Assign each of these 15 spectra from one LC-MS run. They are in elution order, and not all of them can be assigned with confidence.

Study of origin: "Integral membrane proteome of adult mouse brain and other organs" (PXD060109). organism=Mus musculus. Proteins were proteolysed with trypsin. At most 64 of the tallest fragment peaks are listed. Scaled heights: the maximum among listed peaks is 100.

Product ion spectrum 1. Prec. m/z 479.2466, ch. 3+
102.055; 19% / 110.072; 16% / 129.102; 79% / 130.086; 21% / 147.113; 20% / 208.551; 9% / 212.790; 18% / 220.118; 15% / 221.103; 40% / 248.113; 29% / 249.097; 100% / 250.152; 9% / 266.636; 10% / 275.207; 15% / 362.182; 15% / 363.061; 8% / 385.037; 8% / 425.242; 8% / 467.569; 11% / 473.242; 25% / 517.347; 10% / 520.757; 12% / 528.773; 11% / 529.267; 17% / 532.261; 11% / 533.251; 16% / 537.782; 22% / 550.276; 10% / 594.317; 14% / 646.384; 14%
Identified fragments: none
Shortlist: unknown

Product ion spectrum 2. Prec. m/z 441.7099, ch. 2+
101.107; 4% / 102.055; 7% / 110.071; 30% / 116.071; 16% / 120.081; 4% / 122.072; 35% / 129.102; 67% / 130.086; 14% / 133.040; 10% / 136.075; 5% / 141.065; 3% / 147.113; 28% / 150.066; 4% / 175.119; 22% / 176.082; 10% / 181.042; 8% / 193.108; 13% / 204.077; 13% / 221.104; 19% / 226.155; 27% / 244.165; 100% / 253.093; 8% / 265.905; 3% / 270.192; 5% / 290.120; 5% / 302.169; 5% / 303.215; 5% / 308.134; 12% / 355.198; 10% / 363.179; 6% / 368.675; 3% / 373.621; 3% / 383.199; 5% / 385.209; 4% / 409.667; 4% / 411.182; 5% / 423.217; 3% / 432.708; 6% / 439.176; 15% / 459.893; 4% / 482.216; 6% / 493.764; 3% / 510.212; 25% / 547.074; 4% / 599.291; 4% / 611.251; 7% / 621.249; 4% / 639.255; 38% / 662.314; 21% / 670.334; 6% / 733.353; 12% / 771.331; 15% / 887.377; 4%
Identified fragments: none
Shortlist: no reliable match

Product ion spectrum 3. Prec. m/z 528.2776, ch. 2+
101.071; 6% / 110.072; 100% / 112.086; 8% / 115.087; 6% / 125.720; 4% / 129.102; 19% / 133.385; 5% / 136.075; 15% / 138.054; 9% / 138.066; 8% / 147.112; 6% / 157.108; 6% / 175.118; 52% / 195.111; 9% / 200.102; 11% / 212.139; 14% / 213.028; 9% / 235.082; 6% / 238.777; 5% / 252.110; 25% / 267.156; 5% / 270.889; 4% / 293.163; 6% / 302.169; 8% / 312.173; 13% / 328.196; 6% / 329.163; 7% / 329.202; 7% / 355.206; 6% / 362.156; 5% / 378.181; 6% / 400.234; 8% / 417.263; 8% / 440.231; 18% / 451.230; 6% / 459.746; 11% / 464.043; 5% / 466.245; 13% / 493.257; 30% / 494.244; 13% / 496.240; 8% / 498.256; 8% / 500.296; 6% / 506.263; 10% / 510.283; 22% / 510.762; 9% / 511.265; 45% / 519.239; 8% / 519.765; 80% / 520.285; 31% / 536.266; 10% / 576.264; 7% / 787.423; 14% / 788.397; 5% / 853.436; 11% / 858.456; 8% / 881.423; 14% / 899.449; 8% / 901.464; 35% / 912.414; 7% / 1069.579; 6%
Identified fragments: y1 +R = 175.118 | y4 +PTF = 520.285 | y7 2+ +NQR = 459.746 | b2 +HN = 252.110 | b4 +QR = 536.266 | b7 +PTF = 881.423 | y1-H2O = 157.108 | y6-NH3 = 787.423 | y7-NH3 = 901.464 | y7-NH3 2+ = 451.230 | b2-NH3 = 235.082 | b3-H2O = 362.156 | b4-NH3 = 519.239 | a7 = 853.436 | precursor-NH3 2+ = 519.765 | int. RPT = 355.206 | immonium Q = 101.071 | immonium H = 110.072 | immonium R-NH3 = 112.086
Shortlist:
* HNQRPTFR: tentative

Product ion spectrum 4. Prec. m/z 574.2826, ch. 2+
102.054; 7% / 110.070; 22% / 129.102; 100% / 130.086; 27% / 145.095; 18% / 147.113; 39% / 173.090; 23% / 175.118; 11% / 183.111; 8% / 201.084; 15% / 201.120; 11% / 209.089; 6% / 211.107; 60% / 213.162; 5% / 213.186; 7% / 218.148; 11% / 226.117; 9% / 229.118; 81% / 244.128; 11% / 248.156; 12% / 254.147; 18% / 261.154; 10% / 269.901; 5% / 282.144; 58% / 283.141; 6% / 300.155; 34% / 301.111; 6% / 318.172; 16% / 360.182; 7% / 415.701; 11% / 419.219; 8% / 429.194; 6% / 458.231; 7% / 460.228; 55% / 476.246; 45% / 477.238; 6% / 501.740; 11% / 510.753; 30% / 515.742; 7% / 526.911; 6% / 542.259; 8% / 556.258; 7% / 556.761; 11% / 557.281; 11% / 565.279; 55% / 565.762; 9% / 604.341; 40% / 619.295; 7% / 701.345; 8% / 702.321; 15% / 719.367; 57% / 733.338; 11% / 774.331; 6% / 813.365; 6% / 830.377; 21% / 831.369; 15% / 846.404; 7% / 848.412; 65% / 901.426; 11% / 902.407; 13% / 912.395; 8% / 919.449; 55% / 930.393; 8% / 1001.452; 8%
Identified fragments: none
Shortlist: unassigned

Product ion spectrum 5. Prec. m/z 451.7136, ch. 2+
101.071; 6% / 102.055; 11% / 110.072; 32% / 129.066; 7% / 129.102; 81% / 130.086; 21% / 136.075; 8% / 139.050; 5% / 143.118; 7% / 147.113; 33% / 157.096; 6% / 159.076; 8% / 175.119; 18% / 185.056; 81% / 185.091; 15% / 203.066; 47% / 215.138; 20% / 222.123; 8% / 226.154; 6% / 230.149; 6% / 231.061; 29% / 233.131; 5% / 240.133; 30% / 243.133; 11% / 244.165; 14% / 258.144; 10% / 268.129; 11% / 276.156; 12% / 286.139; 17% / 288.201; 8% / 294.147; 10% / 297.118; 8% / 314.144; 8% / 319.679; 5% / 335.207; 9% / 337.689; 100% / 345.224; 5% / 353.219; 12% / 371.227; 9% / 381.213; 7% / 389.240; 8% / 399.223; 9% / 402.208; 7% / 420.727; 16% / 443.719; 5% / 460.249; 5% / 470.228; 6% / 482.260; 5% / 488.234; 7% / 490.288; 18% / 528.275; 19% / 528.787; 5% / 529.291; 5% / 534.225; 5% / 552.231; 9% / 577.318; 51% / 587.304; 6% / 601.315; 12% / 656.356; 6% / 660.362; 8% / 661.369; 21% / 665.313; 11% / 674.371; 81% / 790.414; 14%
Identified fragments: none
Shortlist: not identified

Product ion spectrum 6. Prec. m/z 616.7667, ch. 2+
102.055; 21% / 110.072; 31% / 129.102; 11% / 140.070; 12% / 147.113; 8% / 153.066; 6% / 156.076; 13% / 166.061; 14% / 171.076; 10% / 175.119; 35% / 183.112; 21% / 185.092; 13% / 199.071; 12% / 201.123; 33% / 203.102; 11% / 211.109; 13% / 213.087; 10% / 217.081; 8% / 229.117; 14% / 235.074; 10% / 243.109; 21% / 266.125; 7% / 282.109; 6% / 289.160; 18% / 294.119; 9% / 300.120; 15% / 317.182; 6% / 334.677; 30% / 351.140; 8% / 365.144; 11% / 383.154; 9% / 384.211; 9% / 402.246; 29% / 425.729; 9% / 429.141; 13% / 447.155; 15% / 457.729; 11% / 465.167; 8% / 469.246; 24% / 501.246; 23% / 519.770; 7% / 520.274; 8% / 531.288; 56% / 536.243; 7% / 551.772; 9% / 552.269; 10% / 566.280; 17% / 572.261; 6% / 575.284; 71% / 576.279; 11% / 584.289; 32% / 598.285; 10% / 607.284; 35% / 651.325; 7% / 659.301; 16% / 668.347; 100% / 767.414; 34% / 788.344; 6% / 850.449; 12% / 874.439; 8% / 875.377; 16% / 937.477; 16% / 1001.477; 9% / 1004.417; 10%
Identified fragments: none
Shortlist: unidentified
Several fragments fit a peptide of similar m/z: ETSM(ox)VHELNR, 2+, precursor 616.29. Ions: y1 = 175.119 | y2 = 289.160 | y3 = 402.246 | b4 = 465.167 | y4 = 531.288 | y5 = 668.347 | y6 = 767.414 | y8 = 1001.477

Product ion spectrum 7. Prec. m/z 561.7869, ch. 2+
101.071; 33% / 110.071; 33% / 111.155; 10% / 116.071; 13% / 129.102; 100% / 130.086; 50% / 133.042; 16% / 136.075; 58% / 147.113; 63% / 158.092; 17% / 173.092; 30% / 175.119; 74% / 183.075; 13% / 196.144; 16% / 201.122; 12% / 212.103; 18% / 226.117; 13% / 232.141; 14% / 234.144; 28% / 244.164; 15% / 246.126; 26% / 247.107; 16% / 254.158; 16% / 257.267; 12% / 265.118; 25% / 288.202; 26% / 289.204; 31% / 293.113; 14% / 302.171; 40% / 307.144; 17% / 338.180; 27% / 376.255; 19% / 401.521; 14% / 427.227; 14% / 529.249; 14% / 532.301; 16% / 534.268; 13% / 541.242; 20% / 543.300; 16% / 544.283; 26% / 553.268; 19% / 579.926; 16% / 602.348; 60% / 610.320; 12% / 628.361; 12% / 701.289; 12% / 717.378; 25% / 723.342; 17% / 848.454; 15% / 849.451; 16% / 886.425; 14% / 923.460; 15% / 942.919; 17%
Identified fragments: none
Shortlist: no reliable match

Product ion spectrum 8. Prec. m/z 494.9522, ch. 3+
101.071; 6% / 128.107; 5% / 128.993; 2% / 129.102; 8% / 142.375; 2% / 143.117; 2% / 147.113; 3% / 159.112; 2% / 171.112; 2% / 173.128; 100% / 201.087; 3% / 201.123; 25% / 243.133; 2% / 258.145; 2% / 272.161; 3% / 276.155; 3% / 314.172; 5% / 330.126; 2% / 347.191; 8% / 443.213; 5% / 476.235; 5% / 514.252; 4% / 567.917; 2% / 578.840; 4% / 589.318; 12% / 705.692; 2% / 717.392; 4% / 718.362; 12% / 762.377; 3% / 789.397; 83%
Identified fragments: none
Shortlist: none found

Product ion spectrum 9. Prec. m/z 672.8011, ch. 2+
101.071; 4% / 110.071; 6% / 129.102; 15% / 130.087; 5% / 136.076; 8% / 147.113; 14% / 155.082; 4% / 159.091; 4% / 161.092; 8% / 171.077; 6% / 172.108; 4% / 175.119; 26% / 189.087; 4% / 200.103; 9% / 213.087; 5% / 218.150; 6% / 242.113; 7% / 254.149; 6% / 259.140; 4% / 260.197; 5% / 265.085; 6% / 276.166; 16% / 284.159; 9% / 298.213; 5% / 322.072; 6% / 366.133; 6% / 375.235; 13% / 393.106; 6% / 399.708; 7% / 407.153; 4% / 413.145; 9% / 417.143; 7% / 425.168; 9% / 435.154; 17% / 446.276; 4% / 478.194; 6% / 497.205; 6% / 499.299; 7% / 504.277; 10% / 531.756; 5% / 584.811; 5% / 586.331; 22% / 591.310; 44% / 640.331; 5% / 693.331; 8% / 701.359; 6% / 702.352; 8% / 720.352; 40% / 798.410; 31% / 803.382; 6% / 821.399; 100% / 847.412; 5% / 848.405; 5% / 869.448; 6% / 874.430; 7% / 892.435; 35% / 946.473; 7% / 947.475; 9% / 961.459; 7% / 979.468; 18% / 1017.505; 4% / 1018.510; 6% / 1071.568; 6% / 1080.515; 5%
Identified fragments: y1 +K = 147.113 | y3 +EV = 375.235 | y5 +ES = 591.310 | y6 +E = 720.352 | y8 +AG = 848.405 | b4 = 497.205 | y1-H2O = 129.102 | y1-NH3 = 130.087 | y6-H2O = 702.352 | immonium H = 110.071
Shortlist:
* HEETAGEESEVK: doubtful

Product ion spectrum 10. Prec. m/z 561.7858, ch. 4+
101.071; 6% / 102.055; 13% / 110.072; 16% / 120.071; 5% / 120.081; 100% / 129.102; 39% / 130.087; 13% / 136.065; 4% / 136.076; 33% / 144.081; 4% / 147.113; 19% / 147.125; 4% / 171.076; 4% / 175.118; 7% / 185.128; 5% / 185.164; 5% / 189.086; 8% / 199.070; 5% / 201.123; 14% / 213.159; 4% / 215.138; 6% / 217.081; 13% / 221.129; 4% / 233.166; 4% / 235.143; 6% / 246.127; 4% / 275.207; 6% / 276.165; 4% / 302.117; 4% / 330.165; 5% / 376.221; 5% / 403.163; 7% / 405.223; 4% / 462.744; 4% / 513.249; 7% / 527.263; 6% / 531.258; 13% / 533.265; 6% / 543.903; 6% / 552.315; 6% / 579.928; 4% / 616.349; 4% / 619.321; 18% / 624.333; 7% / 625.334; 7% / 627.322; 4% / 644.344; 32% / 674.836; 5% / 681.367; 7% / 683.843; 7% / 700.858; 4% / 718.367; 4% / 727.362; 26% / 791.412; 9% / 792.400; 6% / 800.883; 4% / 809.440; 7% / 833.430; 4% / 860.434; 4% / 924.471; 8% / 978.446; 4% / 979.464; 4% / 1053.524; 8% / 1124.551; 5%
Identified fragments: none
Shortlist: no reliable match

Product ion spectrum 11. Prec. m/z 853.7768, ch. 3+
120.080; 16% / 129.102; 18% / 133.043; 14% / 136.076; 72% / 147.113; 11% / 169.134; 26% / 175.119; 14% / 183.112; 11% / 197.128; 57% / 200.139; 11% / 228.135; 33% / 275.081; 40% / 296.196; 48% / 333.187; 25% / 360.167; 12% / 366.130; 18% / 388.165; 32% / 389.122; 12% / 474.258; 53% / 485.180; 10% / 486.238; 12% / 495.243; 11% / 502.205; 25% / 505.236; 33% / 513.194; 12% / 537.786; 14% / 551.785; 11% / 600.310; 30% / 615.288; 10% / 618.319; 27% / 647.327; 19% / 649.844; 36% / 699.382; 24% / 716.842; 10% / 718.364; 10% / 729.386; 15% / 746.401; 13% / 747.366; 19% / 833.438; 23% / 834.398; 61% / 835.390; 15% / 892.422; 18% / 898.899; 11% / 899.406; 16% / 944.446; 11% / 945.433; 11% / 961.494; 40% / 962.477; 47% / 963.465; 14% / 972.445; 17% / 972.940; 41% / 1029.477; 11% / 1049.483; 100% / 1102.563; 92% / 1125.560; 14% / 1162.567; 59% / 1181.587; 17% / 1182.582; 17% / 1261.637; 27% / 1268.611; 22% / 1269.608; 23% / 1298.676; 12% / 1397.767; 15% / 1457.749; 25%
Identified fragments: none
Shortlist: unidentified
Several fragments fit a peptide of similar m/z: INC(cam)NIFSYDYSGYGASSGKPTEK, 3+, precursor 853.39. Ions: y1 = 147.113 | b2 = 228.135 | b3 = 388.165 | y4 = 474.258 | b4 = 502.205 | b5 = 615.288 | y7 = 746.401 | y8 = 833.438 | y10 = 961.494 | y12 = 1181.587 | y13 = 1268.611

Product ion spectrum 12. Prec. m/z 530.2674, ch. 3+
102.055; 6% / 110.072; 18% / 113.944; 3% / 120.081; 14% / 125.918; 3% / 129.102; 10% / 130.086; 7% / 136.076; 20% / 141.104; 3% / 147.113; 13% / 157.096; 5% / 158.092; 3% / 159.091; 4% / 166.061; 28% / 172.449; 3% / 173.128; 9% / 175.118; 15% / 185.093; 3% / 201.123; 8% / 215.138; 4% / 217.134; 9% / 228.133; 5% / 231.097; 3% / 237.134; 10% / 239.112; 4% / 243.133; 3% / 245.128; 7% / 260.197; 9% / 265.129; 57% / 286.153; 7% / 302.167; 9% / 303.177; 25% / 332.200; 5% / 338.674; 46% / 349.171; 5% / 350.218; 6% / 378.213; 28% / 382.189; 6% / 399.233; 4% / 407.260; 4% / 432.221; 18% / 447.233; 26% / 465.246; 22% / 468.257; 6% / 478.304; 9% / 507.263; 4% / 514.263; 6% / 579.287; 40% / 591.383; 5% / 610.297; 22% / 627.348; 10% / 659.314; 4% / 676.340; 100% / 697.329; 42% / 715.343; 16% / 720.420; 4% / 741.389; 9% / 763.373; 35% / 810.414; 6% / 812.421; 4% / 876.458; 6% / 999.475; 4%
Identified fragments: none
Shortlist: no reliable match

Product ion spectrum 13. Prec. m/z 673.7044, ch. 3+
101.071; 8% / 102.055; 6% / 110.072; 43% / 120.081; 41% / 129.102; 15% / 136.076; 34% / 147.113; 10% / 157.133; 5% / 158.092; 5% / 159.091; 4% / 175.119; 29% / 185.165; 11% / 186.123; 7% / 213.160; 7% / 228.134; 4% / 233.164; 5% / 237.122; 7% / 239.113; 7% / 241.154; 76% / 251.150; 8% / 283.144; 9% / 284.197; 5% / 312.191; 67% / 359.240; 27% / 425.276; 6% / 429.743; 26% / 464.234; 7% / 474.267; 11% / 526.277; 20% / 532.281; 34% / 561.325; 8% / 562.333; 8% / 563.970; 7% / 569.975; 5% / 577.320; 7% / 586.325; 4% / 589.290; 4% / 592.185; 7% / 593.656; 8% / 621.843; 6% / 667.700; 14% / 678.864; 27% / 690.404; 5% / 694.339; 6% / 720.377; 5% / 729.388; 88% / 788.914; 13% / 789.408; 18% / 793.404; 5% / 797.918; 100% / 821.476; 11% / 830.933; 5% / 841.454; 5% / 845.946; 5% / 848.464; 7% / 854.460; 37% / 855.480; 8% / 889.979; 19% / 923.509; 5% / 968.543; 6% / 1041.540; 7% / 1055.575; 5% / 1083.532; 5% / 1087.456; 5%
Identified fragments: none
Shortlist: no peptide assigned

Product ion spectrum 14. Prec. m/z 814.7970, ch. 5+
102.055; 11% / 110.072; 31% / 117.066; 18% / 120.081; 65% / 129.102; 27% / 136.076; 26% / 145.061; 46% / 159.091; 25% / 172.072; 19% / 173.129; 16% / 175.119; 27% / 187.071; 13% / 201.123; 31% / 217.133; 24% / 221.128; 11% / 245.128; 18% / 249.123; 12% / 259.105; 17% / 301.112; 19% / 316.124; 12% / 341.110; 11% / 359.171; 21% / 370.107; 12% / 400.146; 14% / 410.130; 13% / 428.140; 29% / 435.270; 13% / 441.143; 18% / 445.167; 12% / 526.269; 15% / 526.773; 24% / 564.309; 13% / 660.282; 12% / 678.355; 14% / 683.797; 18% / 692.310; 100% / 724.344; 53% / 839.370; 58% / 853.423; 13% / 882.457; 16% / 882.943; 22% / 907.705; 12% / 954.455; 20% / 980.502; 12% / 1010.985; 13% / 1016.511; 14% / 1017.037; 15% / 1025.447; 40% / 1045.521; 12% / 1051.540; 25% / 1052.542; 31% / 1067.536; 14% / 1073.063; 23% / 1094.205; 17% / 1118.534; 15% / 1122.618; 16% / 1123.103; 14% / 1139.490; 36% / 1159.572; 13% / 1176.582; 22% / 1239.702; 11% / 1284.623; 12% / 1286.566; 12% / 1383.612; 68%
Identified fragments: none
Shortlist: unknown

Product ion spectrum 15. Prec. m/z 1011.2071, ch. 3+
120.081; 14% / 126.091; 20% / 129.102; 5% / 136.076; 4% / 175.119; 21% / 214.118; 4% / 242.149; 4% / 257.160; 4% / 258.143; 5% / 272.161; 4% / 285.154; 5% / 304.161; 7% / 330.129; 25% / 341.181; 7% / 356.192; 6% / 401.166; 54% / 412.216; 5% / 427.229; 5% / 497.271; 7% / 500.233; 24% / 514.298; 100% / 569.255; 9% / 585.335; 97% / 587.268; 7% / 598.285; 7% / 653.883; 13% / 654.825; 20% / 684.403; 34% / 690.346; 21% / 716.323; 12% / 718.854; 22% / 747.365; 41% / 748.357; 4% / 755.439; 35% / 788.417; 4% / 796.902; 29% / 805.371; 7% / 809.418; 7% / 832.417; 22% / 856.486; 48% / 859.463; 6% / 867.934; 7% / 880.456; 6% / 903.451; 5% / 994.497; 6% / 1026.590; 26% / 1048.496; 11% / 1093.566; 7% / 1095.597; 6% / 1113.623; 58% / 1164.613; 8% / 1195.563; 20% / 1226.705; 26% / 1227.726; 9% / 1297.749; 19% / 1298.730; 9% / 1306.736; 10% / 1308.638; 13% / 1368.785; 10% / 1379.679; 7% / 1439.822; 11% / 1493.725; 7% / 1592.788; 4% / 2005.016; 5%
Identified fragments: none
Shortlist: none found